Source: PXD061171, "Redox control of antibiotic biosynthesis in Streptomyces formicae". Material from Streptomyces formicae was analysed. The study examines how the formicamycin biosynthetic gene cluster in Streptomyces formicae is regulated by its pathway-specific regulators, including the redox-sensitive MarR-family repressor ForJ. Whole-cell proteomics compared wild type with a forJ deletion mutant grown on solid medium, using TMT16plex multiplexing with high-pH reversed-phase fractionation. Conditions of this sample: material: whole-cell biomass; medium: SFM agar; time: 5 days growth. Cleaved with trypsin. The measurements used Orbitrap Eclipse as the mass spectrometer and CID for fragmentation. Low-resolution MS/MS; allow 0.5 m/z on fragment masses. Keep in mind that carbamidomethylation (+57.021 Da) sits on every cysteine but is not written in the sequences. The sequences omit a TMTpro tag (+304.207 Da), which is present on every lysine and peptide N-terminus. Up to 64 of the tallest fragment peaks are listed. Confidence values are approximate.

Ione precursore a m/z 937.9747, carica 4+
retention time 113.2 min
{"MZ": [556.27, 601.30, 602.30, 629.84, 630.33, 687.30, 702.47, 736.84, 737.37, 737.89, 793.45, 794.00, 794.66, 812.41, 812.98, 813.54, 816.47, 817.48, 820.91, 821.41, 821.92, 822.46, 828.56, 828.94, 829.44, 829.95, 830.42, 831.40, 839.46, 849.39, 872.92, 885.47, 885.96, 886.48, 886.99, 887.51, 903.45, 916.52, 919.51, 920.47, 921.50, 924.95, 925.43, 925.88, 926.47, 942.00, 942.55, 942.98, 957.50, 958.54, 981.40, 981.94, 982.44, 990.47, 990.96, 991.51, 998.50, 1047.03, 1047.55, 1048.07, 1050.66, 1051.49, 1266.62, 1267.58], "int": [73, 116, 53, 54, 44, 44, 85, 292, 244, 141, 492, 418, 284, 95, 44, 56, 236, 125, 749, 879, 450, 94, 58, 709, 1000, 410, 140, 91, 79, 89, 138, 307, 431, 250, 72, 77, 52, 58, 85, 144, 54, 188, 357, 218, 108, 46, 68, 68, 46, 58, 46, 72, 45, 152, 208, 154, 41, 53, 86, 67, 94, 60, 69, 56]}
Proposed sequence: CETTAMLFDVLALLPEPPAGSGTDAANTPTEVR
Assignment confidence: high, 90%
Close rivals: -
Monoisotopic mass: 3747.8660 Da | Precursor mass error: +1.0 ppm | Bonds covered: 9 of 32 | Measured neutral mass: 3747.870 Da
Peak assignments: 820.91 [y(17)^2] | 885.47 [y(18)^2] | 816.47 [y(7)] | 924.95 [y(19)-H2O^2] | 990.47 [y(20)^2] | 817.48 [y(7) M+1] | 601.30 [y(5)] | 849.39 [b(5)-H2O] | 702.47 [y(6)] | 958.54 [y(9)] | 1047.03 [y(21)^2] | 602.30 [y(5) M+1] | 998.50 [b(6)]